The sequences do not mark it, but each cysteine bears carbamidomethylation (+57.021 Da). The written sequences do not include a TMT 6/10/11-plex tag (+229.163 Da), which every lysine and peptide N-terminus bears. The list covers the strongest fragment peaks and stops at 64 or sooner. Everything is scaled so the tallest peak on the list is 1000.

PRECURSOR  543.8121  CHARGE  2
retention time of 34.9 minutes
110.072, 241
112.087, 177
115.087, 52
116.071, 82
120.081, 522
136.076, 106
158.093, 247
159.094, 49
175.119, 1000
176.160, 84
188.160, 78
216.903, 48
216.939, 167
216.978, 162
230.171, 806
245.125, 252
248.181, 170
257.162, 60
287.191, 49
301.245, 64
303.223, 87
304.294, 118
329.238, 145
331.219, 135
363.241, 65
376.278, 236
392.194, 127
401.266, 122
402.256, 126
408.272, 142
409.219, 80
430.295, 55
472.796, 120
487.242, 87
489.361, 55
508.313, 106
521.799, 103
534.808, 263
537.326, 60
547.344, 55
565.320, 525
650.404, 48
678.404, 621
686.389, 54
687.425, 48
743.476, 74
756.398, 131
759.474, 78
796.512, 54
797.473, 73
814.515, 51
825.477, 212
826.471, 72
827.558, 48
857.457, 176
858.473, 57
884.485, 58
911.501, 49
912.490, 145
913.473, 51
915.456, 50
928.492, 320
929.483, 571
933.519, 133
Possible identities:
1) TAYLFSR | 98%
Modifications: only the fixed ones
Formula: C48[13C]4H80N11[15N]O13
Monoisotopic mass: 1085.6072 Da
Share of listed intensity explained: 54%
Peak assignments:
mz,ion
175.119,y1
230.171,intact tag
678.404,b4
565.320,b3
120.081,imm(F)
534.808,precursor-H2O++
245.125,y2-NH3
158.093,y1-NH3
825.477,b5
112.087,imm(R-NH3)
331.219,b1
756.398,y6
392.194,y3-NH3
402.256,b2
136.076,imm(Y)
303.223,a1
409.219,y3
797.473,a5
537.326,a3
650.404,a4

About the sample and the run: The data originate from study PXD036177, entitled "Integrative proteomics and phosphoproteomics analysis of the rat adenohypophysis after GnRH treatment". Origin (species): Rattus norvegicus. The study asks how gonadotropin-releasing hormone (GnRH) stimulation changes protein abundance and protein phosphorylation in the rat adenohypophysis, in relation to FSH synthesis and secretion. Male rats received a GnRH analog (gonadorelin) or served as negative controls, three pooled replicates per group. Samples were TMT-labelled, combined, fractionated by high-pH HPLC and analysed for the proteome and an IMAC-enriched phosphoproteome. Sample details: material: adenohypophysis; multiplexed conditions: negative control and GnRH (gonadorelin) treated. Digestion enzyme: trypsin. Data were collected with HCD fragmentation on Q Exactive HF.